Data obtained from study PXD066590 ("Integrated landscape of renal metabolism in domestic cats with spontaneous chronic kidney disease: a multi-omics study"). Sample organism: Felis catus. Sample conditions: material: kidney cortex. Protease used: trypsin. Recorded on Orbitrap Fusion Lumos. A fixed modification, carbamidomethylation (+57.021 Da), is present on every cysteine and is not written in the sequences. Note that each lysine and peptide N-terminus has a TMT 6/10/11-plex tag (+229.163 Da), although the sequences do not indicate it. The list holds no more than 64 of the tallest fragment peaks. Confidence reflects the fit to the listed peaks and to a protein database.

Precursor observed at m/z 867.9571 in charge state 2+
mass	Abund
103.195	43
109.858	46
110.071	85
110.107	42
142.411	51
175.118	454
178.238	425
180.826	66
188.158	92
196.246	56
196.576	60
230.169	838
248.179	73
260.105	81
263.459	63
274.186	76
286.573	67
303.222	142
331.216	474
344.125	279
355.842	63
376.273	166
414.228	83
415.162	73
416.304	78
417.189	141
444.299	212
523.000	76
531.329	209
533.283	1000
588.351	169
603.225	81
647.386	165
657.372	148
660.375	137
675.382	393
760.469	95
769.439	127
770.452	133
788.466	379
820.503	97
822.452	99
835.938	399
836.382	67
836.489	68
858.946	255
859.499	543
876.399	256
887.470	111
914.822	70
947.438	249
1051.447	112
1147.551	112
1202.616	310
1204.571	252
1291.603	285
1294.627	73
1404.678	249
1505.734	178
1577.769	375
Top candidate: TLSGSIAPMDVCVR [secure]
Monoisotopic mass: 1733.9007 Da; Error: -0.6 ppm; Matched intensity: 70%; Protein match: N-acetylglucosamine-6-phosphate deacetylase (GTPBP3, A0ABI7WKQ7); Residues: 498-511; Residues whose order the peaks leave open: P8-D10, V11-C12
Fragment ions: 533.283 -> y4, 230.169 -> cleaved tag, 859.499 -> b7, 331.216 -> b1, 175.118 -> y1, 675.382 -> b5, 788.466 -> b6, 1202.616 -> b10, 1291.603 -> y12, 344.125 -> internal PMD, 876.399 -> y7, 858.946 -> prec-H2O++, 1204.571 -> y11, 947.438 -> y8, 1404.678 -> y13, 444.299 -> b2, 531.329 -> b3, 588.351 -> b4, 647.386 -> a5, 657.372 -> b5-H2O, 303.222 -> a1, 417.189 -> y3-NH3, 770.452 -> b6-H2O, 1147.551 -> y10, 760.469 -> a6, 260.105 -> internal VC, 603.225 -> internal PMDVC, 416.304 -> a2, 274.186 -> y2, 415.162 -> internal APMD